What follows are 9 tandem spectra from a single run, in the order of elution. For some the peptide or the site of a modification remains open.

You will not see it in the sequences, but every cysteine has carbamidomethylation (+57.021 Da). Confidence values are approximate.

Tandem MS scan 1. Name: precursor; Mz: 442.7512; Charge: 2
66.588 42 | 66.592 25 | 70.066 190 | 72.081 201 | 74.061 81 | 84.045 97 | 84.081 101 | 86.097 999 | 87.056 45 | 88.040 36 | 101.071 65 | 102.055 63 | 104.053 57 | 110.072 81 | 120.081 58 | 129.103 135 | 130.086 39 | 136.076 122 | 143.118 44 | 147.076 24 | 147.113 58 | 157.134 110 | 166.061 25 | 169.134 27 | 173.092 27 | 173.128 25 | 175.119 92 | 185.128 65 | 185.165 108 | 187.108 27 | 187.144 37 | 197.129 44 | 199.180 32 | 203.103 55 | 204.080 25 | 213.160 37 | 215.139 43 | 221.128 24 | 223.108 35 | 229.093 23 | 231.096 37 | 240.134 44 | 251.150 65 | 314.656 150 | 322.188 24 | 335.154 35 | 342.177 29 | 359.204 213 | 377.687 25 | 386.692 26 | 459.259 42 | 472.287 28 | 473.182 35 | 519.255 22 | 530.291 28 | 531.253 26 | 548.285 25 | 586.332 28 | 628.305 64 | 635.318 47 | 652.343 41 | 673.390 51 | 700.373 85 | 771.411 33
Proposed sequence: LANNIPSR (prob. 99%)
Precursor mass error: +0.3 ppm
Intensity explained: 42%
From protein: Ankyrin repeat protein 1 (GL50803_0024842, A8B3A0)
Location: 1451-1458
Species: Giardia intestinalis
Measured neutral mass: 883.488 Da
Cleavage: one end was not made by the enzyme
Order taken from the database: P6-S7
Fragment ions:
70.066: imm. P
86.097: imm. L/I
87.056: imm. N
157.134: a_2
175.119: y_1
185.128: b_2
229.093: internal NN
342.177: y_3-NH3
359.204: y_3
472.287: y_4
586.332: y_5
700.373: y_6
771.411: y_7

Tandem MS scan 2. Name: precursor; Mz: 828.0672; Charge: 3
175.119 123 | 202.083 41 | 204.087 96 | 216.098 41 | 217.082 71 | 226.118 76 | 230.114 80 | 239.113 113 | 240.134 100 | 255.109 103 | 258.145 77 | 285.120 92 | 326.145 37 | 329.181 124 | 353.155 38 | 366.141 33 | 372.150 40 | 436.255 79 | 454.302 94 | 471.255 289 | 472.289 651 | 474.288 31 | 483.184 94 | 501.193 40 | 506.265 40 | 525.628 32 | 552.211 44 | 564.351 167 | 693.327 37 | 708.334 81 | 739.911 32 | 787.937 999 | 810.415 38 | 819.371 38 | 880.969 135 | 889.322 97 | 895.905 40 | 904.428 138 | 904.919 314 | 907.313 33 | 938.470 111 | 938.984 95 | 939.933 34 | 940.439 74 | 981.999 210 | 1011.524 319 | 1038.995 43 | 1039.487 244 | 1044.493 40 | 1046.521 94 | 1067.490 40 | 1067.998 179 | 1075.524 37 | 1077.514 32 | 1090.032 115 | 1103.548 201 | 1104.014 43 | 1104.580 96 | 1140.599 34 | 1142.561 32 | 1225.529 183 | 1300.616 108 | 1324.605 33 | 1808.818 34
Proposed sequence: SGGTSESDGEPPLQKPAQQDPSIR with an M+1 precursor (prob. 90%)
Intensity explained: 46%
From protein: Uncharacterized protein (GL50803_0016222, A8B4F4)
Location: 1465-1488
Species: Giardia intestinalis
Measured neutral mass: 2481.180 Da (M+1 peak)
Order taken from the database: S1-G3, S7-D8, G9-E10, P11-K15, P16-D20, P21-I23
Fragment ions:
175.119: y_1
202.083: b_3
216.098: internal GGT
217.082: internal SE
285.120: b_4-H2O
372.150: b_5-H2O
436.255: internal PPLQ
472.289: y_4
501.193: b_6-H2O
506.265: y_9^2
564.351: internal PPLQK
787.937: y_14^2
880.969: y_16^2
889.322: b_10-H2O
981.999: y_18^2
1011.524: y_9
1046.521: y_19^2
1090.032: y_20^2

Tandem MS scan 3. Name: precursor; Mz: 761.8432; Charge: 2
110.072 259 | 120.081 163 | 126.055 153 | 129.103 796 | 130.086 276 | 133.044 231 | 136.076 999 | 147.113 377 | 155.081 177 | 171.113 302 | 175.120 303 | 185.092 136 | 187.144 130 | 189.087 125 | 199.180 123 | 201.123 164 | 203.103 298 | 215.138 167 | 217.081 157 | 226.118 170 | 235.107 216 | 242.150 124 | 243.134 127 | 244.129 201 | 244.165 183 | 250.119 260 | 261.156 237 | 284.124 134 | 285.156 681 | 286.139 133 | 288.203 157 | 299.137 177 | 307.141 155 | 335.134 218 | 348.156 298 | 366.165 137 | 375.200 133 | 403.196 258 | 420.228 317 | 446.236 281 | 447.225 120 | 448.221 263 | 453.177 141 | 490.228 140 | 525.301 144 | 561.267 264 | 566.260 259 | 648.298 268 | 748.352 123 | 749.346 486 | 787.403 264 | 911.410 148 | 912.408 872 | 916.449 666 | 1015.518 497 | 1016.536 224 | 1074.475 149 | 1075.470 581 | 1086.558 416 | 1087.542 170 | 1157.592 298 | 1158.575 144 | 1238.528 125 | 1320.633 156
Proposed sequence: IGNYYYTSN[Deamidated]ANNK (prob. 80%); or IGNYYYTSNAN[Deamidated]NK (prob. 10%)
The peaks do not settle the modification site.
From protein: VSP with INR (GL50803_0014586, A0A644F893)
Location: 382-394
Species: Giardia intestinalis
Measured neutral mass: 1521.672 Da
Fragment ions for the first candidate:
129.103: y_1-H2O
130.086: y_1-NH3
136.076: imm. Y
147.113: y_1
171.113: b_2
244.129: y_2-NH3
261.156: y_2
285.156: b_3
335.134: internal GNY
366.165: y_7-H2O^2
375.200: y_3
420.228: a_4
446.236: y_4
448.221: b_4
561.267: y_5
648.298: y_6
749.346: y_7
912.408: y_8
1075.470: y_9
1238.528: y_10

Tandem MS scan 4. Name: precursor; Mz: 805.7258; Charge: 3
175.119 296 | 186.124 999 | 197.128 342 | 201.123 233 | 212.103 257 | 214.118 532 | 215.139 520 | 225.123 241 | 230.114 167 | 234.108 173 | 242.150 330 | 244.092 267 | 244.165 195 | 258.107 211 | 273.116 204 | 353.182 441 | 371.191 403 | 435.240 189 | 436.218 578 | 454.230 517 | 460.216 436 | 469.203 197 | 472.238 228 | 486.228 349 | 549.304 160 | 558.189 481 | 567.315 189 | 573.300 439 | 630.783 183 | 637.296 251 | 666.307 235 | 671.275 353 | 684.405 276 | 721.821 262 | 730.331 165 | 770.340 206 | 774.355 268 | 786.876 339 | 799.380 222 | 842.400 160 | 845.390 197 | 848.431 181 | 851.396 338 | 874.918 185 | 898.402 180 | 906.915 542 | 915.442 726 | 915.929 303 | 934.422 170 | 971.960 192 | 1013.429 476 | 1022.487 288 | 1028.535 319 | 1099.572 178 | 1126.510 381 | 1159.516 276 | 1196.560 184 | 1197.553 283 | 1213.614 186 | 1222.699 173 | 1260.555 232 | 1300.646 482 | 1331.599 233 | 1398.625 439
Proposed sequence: ELQTLQELQATGEQAHSDLM[Oxidation]R with an M+1 precursor (prob. 99%)
Intensity explained: 47%
From protein: Uncharacterized protein (GL50803_0017249, A8BAF5)
Location: 690-710
Species: Giardia intestinalis
Measured neutral mass: 2414.156 Da (M+1 peak)
Order taken from the database: E1-Q3, L5-Q6, G12-Q14, S17-D18, L19-M20
Fragment ions:
175.119: y_1
212.103: internal QT-H2O
215.139: a_2
225.123: b_2-H2O
230.114: internal QT
242.150: internal LQ
258.107: internal QE
353.182: b_3-H2O
371.191: b_3
435.240: y_3
454.230: b_4-H2O
472.238: b_4
567.315: b_5-H2O
573.300: y_5-CH4SO
630.783: y_11^2
637.296: y_5
666.307: y_12^2
721.821: y_13-NH3^2
730.331: y_13^2
774.355: y_6
786.876: y_14^2
799.380: parent-H2O^3
842.400: y_15-H2O^2
845.390: y_7
851.396: y_15^2
906.915: y_16-NH3^2
971.960: y_17^2
1022.487: y_18^2
1159.516: y_10
1196.560: y_11-CH4SO
1197.553: y_11-CH4SO iso1
1260.555: y_11
1331.599: y_12

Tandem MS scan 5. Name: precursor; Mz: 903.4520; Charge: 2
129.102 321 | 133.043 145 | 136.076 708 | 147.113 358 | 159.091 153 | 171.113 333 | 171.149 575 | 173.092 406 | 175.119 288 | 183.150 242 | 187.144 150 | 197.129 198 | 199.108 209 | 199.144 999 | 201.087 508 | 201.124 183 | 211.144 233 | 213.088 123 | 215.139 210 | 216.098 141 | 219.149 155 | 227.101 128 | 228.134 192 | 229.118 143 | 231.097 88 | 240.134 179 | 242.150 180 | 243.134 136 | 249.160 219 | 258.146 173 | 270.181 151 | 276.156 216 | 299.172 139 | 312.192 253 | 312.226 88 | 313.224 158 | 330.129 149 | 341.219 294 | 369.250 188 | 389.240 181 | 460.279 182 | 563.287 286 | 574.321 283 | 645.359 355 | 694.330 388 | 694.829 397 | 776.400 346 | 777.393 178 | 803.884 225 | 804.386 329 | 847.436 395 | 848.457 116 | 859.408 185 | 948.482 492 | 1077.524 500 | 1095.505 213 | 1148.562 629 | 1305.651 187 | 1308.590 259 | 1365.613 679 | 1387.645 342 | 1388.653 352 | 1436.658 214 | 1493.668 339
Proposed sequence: VVLGAGCAETAMANAIEK with an M+1 precursor (prob. 99%)
Intensity explained: 62%
From protein: CCT-beta (GL50803_0011397, A8BH31)
Location: 402-419
Species: Giardia intestinalis
Measured neutral mass: 1804.889 Da (M+1 peak)
Order taken from the database: none
Fragment ions:
129.102: y_1-H2O
133.043: imm. C(cam)
147.113: y_1
171.113: internal LG
171.149: a_2
173.092: internal TA
199.144: b_2
201.087: internal AE
213.088: internal ET-H2O
215.139: internal IE-CO
231.097: internal ET
242.150: internal LGA
243.134: internal IE
258.146: y_2-H2O
270.181: internal VLG
276.156: y_2
299.172: internal NAI
312.226: b_3
341.219: internal VLGA
369.250: b_4
389.240: y_3
460.279: y_4
574.321: y_5
645.359: y_6
776.400: y_7
803.884: y_16^2
804.386: y_16^2 iso1
847.436: y_8
948.482: y_9
1077.524: y_10
1148.562: y_11
1308.590: y_12
1365.613: y_13
1436.658: y_14
1493.668: y_15

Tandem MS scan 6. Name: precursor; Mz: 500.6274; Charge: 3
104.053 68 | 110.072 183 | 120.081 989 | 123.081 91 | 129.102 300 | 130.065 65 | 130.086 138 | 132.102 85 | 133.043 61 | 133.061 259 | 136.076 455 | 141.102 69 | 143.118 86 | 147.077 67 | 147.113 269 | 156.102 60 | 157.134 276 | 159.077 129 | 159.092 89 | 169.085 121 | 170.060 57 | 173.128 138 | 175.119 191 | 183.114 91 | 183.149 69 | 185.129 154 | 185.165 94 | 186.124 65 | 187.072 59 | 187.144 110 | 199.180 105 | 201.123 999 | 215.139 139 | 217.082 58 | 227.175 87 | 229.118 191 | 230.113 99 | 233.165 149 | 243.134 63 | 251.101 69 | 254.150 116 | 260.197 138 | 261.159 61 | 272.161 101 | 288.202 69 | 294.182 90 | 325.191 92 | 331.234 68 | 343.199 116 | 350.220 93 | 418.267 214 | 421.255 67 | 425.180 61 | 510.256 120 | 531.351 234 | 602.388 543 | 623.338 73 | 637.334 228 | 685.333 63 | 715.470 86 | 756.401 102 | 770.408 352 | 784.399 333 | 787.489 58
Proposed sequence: LVHATDFLALSAIK with an M+1 precursor (prob. 99%)
Intensity explained: 61%
From protein: Uncharacterized protein (GL50803_0017362, A8BR20)
Location: 50-63
Species: Giardia intestinalis
Measured neutral mass: 1498.860 Da (M+1 peak)
Order taken from the database: L1-H3, T5-D6
Fragment ions:
110.072: imm. H
120.081: imm. F
129.102: y_1-H2O
130.086: y_1-NH3
147.113: y_1
157.134: internal LA-CO
159.077: internal SA
185.129: internal LA
185.165: a_2
201.123: y_4-NH3^2
217.082: internal TD
233.165: internal FL-CO
254.150: internal ALS-H2O
260.197: y_2
261.159: internal FL
272.161: internal ALS
331.234: y_3
343.199: internal ALSA
350.220: b_3
418.267: y_4
421.255: b_4
425.180: internal HATD
531.351: y_5
602.388: y_6
637.334: b_6
715.470: y_7
756.401: a_7
784.399: b_7

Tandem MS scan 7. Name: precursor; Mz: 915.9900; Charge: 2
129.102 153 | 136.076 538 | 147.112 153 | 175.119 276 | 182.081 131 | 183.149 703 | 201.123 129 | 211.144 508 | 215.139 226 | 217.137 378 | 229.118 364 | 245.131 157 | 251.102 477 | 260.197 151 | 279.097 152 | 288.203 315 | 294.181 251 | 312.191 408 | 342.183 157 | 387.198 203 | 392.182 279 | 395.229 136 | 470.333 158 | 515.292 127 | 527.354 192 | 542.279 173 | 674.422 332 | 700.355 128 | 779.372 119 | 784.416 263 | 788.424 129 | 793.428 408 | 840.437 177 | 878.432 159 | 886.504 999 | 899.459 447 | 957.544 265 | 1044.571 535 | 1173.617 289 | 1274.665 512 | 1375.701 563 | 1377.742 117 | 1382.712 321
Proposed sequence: MLPLTTESAPDFGPLLK with an M+1 precursor (prob. 99%)
Intensity explained: 63%
From protein: Spindle pole protein (GL50803_007031, A8BCS1)
Location: 475-491
Species: Giardia intestinalis
Measured neutral mass: 1829.965 Da (M+1 peak)
Order taken from the database: M1-L2, P10-D11, P14-L15
Fragment ions:
129.102: y_1-H2O
147.112: y_1
183.149: internal LP-CO
211.144: internal LP
215.139: internal LT
217.137: a_2
245.131: b_2
260.197: y_2
294.181: internal PLT-H2O
312.191: internal PLT
342.183: b_3
470.333: y_4
527.354: y_5
542.279: internal PLTTE
674.422: y_6
784.416: y_15-H2O^2
793.428: y_15^2
886.504: y_8
957.544: y_9
1044.571: y_10
1173.617: y_11
1274.665: y_12
1375.701: y_13

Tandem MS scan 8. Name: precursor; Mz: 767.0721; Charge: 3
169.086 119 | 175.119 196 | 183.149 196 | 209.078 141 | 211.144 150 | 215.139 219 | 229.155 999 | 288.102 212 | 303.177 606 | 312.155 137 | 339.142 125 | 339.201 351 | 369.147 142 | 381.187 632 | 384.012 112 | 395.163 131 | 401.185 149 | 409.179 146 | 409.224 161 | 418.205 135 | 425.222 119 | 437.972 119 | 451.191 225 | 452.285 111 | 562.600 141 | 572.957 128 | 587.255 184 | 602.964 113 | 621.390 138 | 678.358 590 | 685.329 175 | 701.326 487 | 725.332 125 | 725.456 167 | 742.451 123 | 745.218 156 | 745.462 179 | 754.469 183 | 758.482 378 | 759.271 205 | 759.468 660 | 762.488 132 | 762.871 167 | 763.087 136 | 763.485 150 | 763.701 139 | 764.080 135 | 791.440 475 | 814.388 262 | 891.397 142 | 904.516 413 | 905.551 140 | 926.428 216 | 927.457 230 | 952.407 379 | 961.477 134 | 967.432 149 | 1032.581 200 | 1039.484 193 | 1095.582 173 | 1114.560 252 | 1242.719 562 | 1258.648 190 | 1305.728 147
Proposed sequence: QEETPGTAIEPLQLIFLDQR with an M+1 precursor (prob. 90%)
Intensity explained: 24%
From protein: Uncharacterized protein (GL50803_0017374, A0A644F6X0)
Location: 51-70
Species: Giardia intestinalis
Measured neutral mass: 2298.194 Da (M+1 peak)
Order taken from the database: Q1-E10, P11-L12, F16-L17
Fragment ions:
175.119: y_1
303.177: y_2
339.201: internal PLQ
418.205: y_3
452.285: internal PLQL
678.358: y_5
791.440: y_6
904.516: y_7
1032.581: y_8
1242.719: y_10

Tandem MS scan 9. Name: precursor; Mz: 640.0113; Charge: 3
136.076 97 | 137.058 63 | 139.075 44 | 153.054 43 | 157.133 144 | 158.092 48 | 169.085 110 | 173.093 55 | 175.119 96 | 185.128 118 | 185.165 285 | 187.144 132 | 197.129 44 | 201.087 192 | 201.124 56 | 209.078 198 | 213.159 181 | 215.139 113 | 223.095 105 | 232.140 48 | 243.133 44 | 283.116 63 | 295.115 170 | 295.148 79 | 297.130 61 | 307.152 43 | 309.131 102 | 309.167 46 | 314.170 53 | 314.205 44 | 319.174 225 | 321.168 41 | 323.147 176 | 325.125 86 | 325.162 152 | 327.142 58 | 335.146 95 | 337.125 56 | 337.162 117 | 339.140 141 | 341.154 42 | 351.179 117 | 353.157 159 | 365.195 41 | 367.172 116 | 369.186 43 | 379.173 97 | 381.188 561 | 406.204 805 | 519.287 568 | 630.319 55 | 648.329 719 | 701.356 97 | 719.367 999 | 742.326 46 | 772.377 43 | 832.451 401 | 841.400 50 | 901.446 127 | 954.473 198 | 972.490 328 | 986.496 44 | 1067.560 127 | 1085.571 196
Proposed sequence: VLTLEETDALLAELSSGR with an M+1 precursor (prob. 99%)
Intensity explained: 66%
From protein: threonine--tRNA ligase (GL50803_0013998, A8BSG2)
Location: 675-692
Species: Giardia intestinalis
Measured neutral mass: 1917.012 Da (M+1 peak)
Order taken from the database: V1-L2, L4-D8
Fragment ions:
157.133: internal AL-CO
158.092: y_1-NH3
173.093: internal AE-CO
175.119: y_1
185.128: internal AL
185.165: a_2
187.144: internal LT-CO
197.129: internal LT-H2O
201.087: internal AE
201.124: internal LS
213.159: b_2
215.139: internal LT
232.140: y_2
243.133: internal LE
314.170: internal LAE
314.205: b_3
319.174: y_3
351.179: y_7-H2O^2
406.204: y_4
519.287: y_5
630.319: y_6-H2O
648.329: y_6
701.356: y_7-H2O
719.367: y_7
832.451: y_8
901.446: b_8
954.473: b_9-H2O
972.490: b_9
1067.560: b_10-H2O
1085.571: b_10

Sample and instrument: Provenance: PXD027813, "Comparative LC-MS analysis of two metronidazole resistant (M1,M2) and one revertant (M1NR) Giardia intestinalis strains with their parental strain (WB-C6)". Organism: Giardia lamblia ATCC 50803. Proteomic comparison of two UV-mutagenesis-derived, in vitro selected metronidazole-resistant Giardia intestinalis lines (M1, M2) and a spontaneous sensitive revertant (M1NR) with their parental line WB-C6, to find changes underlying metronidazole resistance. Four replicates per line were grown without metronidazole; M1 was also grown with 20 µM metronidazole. Sample conditions: material: trophozoite cells; medium: TYI-S-33; strain: WB-C6; genotype: parental, metronidazole sensitive. Protease: trypsin. Setup: Q Exactive Plus, HCD.